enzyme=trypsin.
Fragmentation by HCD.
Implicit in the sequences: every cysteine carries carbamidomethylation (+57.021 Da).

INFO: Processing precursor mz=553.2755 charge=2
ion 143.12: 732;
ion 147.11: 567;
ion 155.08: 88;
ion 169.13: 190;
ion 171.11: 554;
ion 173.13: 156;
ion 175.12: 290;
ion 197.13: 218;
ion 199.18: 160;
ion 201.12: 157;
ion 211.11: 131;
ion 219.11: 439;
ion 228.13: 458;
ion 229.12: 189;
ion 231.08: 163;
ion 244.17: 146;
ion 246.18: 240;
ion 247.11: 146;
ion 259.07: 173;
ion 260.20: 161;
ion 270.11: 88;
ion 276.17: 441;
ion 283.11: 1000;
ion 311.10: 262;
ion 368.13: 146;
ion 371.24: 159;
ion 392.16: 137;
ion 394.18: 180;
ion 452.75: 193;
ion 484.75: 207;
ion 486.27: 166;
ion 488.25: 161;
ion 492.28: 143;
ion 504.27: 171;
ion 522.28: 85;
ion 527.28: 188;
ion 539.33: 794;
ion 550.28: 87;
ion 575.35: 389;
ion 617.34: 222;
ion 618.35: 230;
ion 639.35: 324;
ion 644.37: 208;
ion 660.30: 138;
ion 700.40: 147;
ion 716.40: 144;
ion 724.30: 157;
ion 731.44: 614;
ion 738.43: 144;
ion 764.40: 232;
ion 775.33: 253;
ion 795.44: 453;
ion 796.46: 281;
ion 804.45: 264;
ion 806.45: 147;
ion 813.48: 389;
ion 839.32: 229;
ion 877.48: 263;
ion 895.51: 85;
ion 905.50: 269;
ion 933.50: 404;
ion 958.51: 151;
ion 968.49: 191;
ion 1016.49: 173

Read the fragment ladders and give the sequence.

The precursor is at m/z 553.2755, its charge is 2+, and its neutral mass is 1104.536 Da.

Stepping through the y ions from the C-terminus, beginning from water plus a proton (19.018):
y1 147.11: +128.09 = K
y2 246.18: +99.07 = V
y4 492.28: +246.10 = maybe M(+15.99) + V; order not shown
y5 639.35: +147.07 = F
y6 738.43: +99.08 = V
y7 795.44: +57.01 = G
y8 958.51: +163.07 = Y
Spacing between the final y ion and MH+: 147.03 = M(+15.99)

The b-ion series, read from the N-terminus, with a start of 1.007 (one proton):
b2 311.10: +310.09 = maybe M(+15.99) + Y; order not shown
b3 368.13: +57.03 = G

These singly charged ions give only part of the sequence: M[Oxidation]YGVF[246.10 Da]VK.

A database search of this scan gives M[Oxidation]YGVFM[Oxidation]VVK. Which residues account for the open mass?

The gap of 246.10 is M[Oxidation]V, calculated 246.104.
Peptide mass: 1104.535 Da (calculated).

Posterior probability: 0.99
Fragment matches:
147.11	y1
246.18	y2
492.28	y4
639.35	y5
738.43	y6
795.44	y7
958.51	y8
311.10	b2
368.13	b3
731.44	y7-CH4SO
247.11	b2-CH4SO
283.11	a2
394.18	VFM[Oxidation] internal